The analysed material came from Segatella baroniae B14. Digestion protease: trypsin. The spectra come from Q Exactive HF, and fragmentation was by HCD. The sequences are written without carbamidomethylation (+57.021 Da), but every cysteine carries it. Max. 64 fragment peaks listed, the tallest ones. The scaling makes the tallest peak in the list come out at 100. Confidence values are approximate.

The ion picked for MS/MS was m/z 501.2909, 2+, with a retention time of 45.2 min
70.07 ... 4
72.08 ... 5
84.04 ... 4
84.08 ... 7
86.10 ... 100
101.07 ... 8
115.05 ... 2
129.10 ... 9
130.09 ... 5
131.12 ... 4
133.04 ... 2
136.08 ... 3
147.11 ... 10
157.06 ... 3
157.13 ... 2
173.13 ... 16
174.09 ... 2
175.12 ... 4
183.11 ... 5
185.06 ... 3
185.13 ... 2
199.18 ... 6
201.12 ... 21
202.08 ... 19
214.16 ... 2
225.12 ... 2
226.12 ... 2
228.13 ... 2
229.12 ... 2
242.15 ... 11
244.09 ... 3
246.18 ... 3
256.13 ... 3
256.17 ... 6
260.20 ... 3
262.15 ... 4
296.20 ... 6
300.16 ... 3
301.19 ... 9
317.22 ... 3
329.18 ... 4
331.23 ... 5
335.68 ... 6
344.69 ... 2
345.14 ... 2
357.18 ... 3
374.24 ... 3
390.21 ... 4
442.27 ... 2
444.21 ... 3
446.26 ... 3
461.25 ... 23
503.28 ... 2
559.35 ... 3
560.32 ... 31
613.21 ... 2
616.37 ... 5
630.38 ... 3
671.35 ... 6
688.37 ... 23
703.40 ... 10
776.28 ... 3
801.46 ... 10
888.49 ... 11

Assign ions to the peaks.
* 175.12 = y_1 +R
* 262.15 = y_2 +S
* 390.21 = y_3 +Q
* 461.25 = y_4 +A
* 560.32 = y_5 +V
* 688.37 = y_6 +Q
* 344.69 = y_6^2+
* 801.46 = y_7 +L
* 888.49 = y_8 +S
* 201.12 = b_2 +IS
* 442.27 = b_4 +LQ
* 671.35 = y_6-NH3
* 335.68 = y_6-H2O^2+
* 183.11 = b_2-H2O
* 296.20 = b_3-H2O
* 173.13 = a_2
* 214.16 = LQ-CO internal
* 228.13 = QV internal
* 242.15 = LQ internal
* 329.18 = SLQ internal
* 72.08 = imm. V
* 84.04 = imm. Q-NH3
* 86.10 = imm. L/I
* 101.07 = imm. Q

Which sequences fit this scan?
ISLQVAQSR
Match confidence: confident
Other possibilities: -
Probable second peptide in the scan: SNVSLENIK/2 at m/z 502.27, with y_1 147.11, b_2 202.08, y_2 260.20, y_3 374.24, y_4 503.28, y_5 616.37, y_6 703.40